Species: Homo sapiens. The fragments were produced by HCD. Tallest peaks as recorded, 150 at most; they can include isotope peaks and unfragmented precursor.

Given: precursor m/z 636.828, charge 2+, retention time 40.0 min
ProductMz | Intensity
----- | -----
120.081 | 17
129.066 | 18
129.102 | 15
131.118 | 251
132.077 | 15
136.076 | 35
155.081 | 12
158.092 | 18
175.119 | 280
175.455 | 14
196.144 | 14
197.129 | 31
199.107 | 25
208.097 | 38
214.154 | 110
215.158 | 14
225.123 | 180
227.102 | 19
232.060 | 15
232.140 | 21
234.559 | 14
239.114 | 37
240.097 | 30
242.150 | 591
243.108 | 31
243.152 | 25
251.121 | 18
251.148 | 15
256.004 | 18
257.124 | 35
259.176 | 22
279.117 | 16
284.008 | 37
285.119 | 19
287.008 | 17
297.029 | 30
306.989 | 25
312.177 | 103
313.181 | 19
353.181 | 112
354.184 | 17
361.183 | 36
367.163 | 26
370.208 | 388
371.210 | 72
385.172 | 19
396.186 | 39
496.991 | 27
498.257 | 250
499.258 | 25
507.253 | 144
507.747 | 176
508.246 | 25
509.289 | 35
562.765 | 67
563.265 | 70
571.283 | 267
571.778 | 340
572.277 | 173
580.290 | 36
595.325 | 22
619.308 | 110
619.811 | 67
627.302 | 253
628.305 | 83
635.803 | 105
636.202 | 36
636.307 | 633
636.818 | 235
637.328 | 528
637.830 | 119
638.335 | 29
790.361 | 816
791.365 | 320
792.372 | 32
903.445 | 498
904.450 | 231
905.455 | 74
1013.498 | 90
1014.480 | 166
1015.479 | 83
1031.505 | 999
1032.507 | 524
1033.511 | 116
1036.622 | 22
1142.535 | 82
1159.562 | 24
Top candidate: IQQIYEWHR
How sure: 99%
Alternative assignments: none
Elemental formula: C59H85N17O15
Protein match: Rho guanine nucleotide exchange factor 25 (ARHGEF25, Q86VW2)
Organism: Homo sapiens
Explained peaks: 136.08 imm. Y; 158.09 y1-NH3; 175.12 y1; 214.15 a2; 215.16 a2 M+1; 225.12 b2-NH3; 242.15 b2; 243.15 b2 M+1; 257.12 QQ internal; 312.18 y2; 313.18 y2 M+1; 353.18 b3-NH3; 354.18 b3-NH3 M+1; 370.21 b3; 371.21 b3 M+1; 498.26 y3; 499.26 y3 M+1; 507.25 y7-H2O++; 507.75 y7-NH3++; 508.25 y7-NH3++ M+1; 571.28 y8-H2O++; 571.78 y8-NH3++; 572.28 y8-NH3++ M+1; 580.29 y8++; 627.30 y4; 628.31 y4 M+1; 790.36 y5; 791.37 y5 M+1; 792.37 y5 M+2; 903.45 y6; 904.45 y6 M+1; 905.46 y6 M+2; 1013.50 y7-H2O; 1014.48 y7-NH3; 1015.48 y7-NH3 M+1; 1031.51 y7; 1032.51 y7 M+1; 1033.51 y7 M+2; 1142.54 y8-NH3; 1159.56 y8